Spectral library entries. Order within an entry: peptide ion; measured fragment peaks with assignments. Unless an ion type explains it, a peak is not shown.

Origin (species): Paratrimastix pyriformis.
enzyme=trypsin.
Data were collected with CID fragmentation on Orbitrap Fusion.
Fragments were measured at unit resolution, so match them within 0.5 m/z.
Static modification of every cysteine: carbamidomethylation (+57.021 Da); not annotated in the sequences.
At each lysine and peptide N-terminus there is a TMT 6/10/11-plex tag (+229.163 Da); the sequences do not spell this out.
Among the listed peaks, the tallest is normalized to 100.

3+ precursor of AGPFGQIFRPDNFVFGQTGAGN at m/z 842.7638
261.19	2	y3
318.23	3	y4
419.25	10	y5
420.20	2	y5 isotope
602.38	23	b4
604.23	17	y7
605.31	7	y7 isotope
733.30	3	y8-H2O
740.61	3	y14++
765.56	12	b12++
888.80	100	b14++
961.92	25	b15++
990.77	9	b16++
1054.43	13	b17++
1105.48	41	b18++
1133.56	3	b19++
1169.15	4	b20++
1323.62	4	y13
Match probability: 99%

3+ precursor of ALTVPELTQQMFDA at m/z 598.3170
205.11	20	y2
301.14	3	b1
352.21	13	y3
477.33	18	b7++
483.18	10	y4
515.40	8	b3
527.72	14	b8++
611.37	8	y5
614.27	72	b4
615.25	10	b4 isotope
655.90	32	b10++
721.35	100	b11++
794.93	78	b12++
840.35	12	y7 or b6
852.29	21	b13++
1182.54	3	b9
Match probability: 99%